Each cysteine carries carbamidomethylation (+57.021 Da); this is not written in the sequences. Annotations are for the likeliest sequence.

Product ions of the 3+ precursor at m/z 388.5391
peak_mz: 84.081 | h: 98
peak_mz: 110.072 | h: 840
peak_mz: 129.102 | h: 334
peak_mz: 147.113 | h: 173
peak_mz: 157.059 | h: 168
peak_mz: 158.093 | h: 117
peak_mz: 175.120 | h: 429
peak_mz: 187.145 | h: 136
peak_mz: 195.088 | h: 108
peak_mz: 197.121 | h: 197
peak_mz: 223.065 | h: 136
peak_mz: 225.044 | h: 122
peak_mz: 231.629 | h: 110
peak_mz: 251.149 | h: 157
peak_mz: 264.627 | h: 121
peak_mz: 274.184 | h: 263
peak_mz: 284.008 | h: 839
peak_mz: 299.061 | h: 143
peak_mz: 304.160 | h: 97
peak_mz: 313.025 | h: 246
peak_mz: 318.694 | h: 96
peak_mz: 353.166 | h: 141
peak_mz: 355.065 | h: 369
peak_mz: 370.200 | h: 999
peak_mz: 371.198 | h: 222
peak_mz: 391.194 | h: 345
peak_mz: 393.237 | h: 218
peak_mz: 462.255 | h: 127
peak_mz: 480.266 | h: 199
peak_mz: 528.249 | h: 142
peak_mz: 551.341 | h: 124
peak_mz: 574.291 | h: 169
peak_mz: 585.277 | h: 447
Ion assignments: H immonium at 110.072, y1-NH3 at 158.093, y1 at 175.120, internal GH at 195.088, b3 2+ at 197.121, b4-H2O 2+ at 231.629, y4 2+ at 264.627, y2 at 304.160, y3 at 391.194, b3 at 393.237, b4-H2O at 462.255, b4 at 480.266, y4 at 528.249, y5 at 585.277
Likeliest peptide: RVHSVGHSER 0.99
PTMs: none | Error: -0.1 ppm | Backbone bonds with an ion: 7 of 9 | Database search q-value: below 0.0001 | From protein: Valine--tRNA ligase (valS, Q97S45) | Organism: Streptococcus pneumoniae | Order not fixed by the main ion series: R1-H3

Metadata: Species in the dataset: Streptococcus pneumoniae TIGR4 and Streptococcus pneumoniae D39. Experimental condition: strain: D39; genotype: wild type; material: cell lysate; extract: size-exclusion fractions 4-5, >10 kDa, SDS-PAGE band. The protein sample was treated with trypsin for digestion. What were the spectra measured on? Q Exactive HF.